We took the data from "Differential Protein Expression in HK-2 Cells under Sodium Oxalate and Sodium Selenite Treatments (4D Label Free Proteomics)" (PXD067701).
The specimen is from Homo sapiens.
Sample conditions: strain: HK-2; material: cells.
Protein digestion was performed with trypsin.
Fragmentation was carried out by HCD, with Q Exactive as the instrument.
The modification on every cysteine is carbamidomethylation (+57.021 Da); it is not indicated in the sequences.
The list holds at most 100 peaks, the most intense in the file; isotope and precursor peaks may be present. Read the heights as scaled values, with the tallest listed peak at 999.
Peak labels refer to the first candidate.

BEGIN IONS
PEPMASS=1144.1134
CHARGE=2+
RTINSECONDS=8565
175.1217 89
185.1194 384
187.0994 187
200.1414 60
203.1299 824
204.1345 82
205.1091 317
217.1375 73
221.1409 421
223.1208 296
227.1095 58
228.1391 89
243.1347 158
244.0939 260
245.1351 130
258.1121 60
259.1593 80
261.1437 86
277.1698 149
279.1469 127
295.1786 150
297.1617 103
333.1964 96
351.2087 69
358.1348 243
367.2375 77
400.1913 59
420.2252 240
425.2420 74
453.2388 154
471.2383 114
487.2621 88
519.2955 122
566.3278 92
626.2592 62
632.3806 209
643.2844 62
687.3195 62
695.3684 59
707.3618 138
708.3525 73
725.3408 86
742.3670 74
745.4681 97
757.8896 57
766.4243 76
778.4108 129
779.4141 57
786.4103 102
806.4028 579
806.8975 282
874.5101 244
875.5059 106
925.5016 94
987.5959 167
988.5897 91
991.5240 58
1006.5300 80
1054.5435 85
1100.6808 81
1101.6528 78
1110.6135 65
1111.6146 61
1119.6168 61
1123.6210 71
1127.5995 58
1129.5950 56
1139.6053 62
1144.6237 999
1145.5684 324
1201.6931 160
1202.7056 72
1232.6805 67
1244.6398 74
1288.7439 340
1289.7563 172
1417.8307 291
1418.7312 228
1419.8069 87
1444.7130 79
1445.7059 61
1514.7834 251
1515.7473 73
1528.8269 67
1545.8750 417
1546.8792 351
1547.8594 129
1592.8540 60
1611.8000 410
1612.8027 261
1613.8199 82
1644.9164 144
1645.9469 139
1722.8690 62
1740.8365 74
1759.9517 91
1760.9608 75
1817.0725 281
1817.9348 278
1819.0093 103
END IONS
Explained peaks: 175.1217 is y1, 333.1964 is y3, 420.2252 is y4, 519.2955 is y5, 632.3806 is y6, 745.4681 is y7, 874.5101 is y8, 987.5959 is y9, 1100.6808 is y10, 1288.7439 is y12, 1417.8307 is y13, 1545.8750 is y14, 1644.9164 is y15, 1759.9517 is y16, 244.0939 is b2, 358.1348 is b3, 643.2844 is b6, 1528.8269 is y14-NH3, 626.2592 is b6-NH3, 875.5059 is y8 13C, 1289.7563 is y12 13C, 1546.8792 is y14 13C, 1760.9608 is y16 13C
Likeliest peptide: DQNLGDVQESTLIEILVSSAR
Reliability: 99%
PTMs: none
Elemental formula: C96H163N27O37
Theoretical neutral mass: 2286.1703 Da
Matched intensity: 26%
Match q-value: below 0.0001
Protein's organism: Homo sapiens
Observed mass: 2286.212 Da